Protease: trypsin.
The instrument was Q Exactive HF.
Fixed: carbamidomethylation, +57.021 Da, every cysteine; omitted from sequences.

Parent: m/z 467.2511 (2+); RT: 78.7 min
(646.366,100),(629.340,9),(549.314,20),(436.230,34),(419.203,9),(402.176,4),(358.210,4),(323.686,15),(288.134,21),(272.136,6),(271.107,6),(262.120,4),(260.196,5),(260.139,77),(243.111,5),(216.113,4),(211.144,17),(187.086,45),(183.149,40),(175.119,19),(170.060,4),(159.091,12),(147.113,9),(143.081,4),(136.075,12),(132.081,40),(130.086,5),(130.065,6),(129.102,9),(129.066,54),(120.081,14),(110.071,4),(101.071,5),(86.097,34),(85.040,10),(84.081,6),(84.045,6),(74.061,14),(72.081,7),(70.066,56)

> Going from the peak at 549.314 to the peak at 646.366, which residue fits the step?
Peak-to-peak difference 97.052; matches proline (P), residue mass 97.053.

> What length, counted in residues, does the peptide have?
Number of residues: 7.

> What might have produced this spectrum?
TWPIFNR
Est. probability: 0.95

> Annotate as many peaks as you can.
mz,ion
70.07,imm(P)
74.06,a1
86.10,imm(L/I)
120.08,imm(F)
159.09,imm(W)
175.12,y1
183.15,int. PI-CO
211.14,int. PI
260.14,a2
262.12,int. FN
272.14,y2-NH3
288.13,b2
323.69,y5 2+
358.21,int. PIF
419.20,y3-NH3
436.23,y3
549.31,y4
629.34,y5-NH3
646.37,y5

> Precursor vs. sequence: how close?
A theoretical m/z of 467.2507 puts the error at +0.9 ppm.

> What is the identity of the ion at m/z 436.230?
The peak at m/z 436.230 is the ion y3, which here means the last 3 residues (FNR), charge 1+.